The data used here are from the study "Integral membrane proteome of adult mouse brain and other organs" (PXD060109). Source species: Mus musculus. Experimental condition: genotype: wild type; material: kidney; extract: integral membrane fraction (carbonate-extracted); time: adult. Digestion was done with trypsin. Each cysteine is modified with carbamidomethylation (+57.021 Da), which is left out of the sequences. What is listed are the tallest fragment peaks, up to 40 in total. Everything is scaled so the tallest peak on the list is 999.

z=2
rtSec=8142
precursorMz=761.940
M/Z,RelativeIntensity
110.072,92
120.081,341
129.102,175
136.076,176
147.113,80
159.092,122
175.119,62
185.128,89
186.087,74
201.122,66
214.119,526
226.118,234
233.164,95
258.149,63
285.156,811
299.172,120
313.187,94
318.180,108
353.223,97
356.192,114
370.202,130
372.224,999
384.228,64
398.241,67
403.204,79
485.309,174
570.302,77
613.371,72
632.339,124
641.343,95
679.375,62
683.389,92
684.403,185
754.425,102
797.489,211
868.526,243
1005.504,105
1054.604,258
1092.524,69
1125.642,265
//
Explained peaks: 129.102 y(1)-H2O; 147.113 y(1); 159.092 imm(W); 185.128 int. AI; 186.087 int. NA; 214.119 b(2); 226.118 int. PQ; 285.156 b(3); 299.172 int. NAI; 313.187 int. LAQ; 372.224 y(3); 398.241 b(4); 485.309 y(4); 613.371 y(5); 684.403 y(6); 797.489 y(7); 868.526 y(8); 1054.604 y(9); 1125.642 y(10)
Putative IDs:
* VNAIAWALAQIPQK (confidence 0.99)
Modifications: none; Formula: C71H115N19O18; Calculated mass: 1521.8667 Da; Cleavages seen: 11 of 13; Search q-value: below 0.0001; Protein match: UDP-glucuronosyltransferase (Ugt2b37, Q8VCN3); Measured neutral mass: 1521.865 Da; Order not shown by the fragments: V1-N2, P12-Q13